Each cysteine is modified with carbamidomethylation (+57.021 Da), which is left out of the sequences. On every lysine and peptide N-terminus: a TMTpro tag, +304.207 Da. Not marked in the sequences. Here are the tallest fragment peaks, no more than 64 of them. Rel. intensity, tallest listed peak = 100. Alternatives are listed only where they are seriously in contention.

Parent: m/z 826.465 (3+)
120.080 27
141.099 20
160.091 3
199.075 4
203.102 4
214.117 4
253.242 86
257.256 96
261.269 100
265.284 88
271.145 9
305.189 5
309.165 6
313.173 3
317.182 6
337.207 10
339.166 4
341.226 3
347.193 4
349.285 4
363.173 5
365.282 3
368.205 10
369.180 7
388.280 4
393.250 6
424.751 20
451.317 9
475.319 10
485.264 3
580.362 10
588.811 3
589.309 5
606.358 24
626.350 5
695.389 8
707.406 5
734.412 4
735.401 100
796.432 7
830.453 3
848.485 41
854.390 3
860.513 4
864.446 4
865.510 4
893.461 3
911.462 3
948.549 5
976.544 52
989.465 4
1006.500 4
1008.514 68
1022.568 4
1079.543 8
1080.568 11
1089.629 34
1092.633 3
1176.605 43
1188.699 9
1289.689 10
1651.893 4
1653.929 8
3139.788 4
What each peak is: y1 +K = 451.317, y2 +E = 580.362, y3 +D = 695.389, y4 +T = 796.432, y5 +D = 911.462, y6 +P = 1008.514, y7 +A = 1079.543, y8 +P = 1176.605, y8 2+ = 588.811, y9 +L = 1289.689, b2 +GL = 475.319, b3 +M = 606.358, b4 +E = 735.401, b5 +L = 848.485, b6 +Q = 976.544, b7 +L = 1089.629, b8 +V = 1188.699, a4 = 707.406, a6 = 948.549
Candidates:
1. GLMELQLVLPAPDTDEK: 0.99
PTMs: only the fixed ones
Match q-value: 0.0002
Neutral mass: 2476.373 Da
Order not fixed by the main ion series: G1-L2

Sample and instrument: Biological source: Cricetulus griseus. Sample details: run type: fraction series; strain: CHO-K1 GS; material: cells; extract: tryptic peptides, high pH reversed-phase fraction; fraction: fraction 3. Proteins were subjected to digestion with trypsin. Mass spectrometer: timsTOF Pro.